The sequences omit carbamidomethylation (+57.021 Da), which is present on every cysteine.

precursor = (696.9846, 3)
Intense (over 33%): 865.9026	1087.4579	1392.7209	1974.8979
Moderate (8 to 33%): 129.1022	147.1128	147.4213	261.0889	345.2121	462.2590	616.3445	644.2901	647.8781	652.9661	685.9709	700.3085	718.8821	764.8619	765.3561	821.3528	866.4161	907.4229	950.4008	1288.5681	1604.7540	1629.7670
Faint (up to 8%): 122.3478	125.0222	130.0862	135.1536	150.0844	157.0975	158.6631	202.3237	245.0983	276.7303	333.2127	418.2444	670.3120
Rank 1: NPM(ox)TTLQSIHEDEDESVK (confident, 99%)
Mods: oxidation on M3
Chemical formula: C85H137N23O36S
Mass error: +0.1 ppm
Bonds covered: 11 of 17
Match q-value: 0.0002
Taxon: Trichoplusia ni
Order not fixed by the main ion series: P2-M3, L6-Q7, S8-I9, D12-D14, S16-V17
Peak identities:
1087.4579 y9+
1974.8979 y17+
865.9026 y15++
821.3528 y7+
1629.7670 y14+
950.4008 y8+
147.1128 y1+
764.8619 y13++
462.2590 y4+
129.1022 y1-H2O+
644.2901 y11++
333.2127 y3+
245.0983 internal-PM(ox)
130.0862 y1-NH3+

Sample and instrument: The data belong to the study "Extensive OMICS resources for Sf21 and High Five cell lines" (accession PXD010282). The study covers Spodoptera frugiperda and Trichoplusia ni. Sample details: strain: High Five; material: cells; extract: tryptic peptides, high pH reversed-phase prefractionated; method: MaxQuant Andromeda peak list, HCD FTMS. Digest: trypsin. Fragments with a clear isotope pattern were recalculated as singly charged ions.